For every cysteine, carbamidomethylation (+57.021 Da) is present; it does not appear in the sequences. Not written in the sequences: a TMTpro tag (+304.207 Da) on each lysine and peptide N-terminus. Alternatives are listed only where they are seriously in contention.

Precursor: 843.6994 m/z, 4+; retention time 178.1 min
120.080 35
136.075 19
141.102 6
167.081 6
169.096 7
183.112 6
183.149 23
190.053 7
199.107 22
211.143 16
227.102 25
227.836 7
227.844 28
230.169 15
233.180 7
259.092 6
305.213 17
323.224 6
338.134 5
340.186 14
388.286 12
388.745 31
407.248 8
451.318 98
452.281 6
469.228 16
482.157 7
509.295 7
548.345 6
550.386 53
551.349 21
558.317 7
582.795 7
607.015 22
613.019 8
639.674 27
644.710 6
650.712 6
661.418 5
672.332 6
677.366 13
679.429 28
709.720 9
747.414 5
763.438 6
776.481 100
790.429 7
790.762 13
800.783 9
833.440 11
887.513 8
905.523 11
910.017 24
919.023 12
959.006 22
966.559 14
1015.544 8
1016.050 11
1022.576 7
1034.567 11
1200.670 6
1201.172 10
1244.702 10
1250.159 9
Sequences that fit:
- SRPVS(+79.97)VKT(+79.97)FEDIPLEEPEVK, strong
Mods: phosphorylation on S5 and phosphorylation on T8
Theoretical neutral mass: 3370.7648 Da
Mass error: +1.1 ppm
Intensity explained: 59%
Backbone bonds with an ion: 9 of 19
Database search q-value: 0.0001
Species: Homo sapiens
Order taken from the database: S1-R2, P3-D11, P13-L14
Explained peaks: y(1) = 451.318 | y(2) = 550.386 | y(3) = 679.429 | y(4) = 776.481 | y(4)²⁺ = 388.745 | y(5) = 905.523 | y(6) = 1034.567 | y(8) = 1244.702 | b(2) = 548.345 | b(11)³⁺ = 672.332 | y(3)-H2O = 661.418 | y(5)-H2O = 887.513 | b(5)-H3PO4²⁺ = 407.248 | b(8)-H3PO4²⁺ = 763.438 | b(11)-H3PO4²⁺ = 959.006 | b(12)-H3PO4²⁺ = 1015.544 | int IP-CO = 183.149 | int EP-CO = 199.107 | int IP = 211.143 | int EP = 227.102 | int EE = 259.092 | int PLE = 340.186 | int PLEE = 469.228 | immonium F = 120.080 | whole tag = 305.213 | b(12)-H3PO4²⁺ iso1 = 1016.050

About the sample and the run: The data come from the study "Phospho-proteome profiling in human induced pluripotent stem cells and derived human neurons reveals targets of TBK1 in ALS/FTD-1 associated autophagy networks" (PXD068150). The sample originates from Homo sapiens. Sample details: method: TMTpro 18-plex, Orbitrap HCD MS2. Cleaved with trypsin. How were the ions fragmented? By HCD.